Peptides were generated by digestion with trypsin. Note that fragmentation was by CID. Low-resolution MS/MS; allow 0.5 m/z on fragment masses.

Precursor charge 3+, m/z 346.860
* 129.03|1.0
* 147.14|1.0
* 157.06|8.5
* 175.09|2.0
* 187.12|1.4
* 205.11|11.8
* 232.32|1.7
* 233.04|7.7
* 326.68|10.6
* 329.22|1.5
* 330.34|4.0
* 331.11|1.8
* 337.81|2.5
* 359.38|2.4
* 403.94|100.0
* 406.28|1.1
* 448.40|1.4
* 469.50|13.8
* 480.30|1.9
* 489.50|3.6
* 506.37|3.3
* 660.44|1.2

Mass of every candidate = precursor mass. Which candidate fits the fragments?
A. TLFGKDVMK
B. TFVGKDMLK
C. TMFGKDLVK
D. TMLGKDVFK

C, namely TMFGKDLVK. Matches (b and y ions) = 2 for A, 3 for B, 6 for C and 4 for D.

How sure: 99%
Marked peaks:
- a2, 205.11
- b2, 233.04
- y6^2, 330.34
- y3, 359.38
- y7^2, 403.94
- y8^2, 469.50